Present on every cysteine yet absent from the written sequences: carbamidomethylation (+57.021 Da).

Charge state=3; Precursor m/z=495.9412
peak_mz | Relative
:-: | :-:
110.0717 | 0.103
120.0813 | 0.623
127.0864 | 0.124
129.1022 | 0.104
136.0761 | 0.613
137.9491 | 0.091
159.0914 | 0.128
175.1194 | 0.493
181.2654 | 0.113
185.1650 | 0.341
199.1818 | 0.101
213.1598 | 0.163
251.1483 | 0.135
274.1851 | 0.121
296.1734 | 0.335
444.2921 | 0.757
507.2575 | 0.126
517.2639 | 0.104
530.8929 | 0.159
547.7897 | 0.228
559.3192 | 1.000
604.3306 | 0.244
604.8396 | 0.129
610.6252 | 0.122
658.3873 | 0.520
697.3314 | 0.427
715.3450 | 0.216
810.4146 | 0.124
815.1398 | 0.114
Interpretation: LHTEFSLVDGLVR
Probability correct: 0.99
Mods: none
Formula: C67H108N18O20
Matched intensity: 64%
Bond coverage: 7 of 12
Source protein: DNA polymerase III subunit alpha (dnaE, Q9HXZ1)
Precursor neutral mass: 1484.802 Da
Residues the ladder does not order: L1-H2, T3-S6, G10-L11
Fragment ions: 559.3192 = y5, 444.2921 = y4, 120.0813 = Imm-F, 658.3873 = y6, 175.1194 = y1, 697.3314 = b6-H2O, 185.1650 = internal-LV-CO, 715.3450 = b6, 213.1598 = internal-LV, 251.1483 = b2, 810.4146 = b7-H2O, 274.1851 = y2, 110.0717 = Imm-H

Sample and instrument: Organism(s): Pseudomonas aeruginosa BWHPSA046. Experimental condition: strain: PAO1; material: total cell lysate; extract: streptavidin enrichment of desthiobiotin-clicked proteins. Protein cleavage by trypsin. Note that the instrument was Q Exactive Plus. Multiply charged fragments may be listed at their singly charged m/z, since the data were charge-deconvoluted.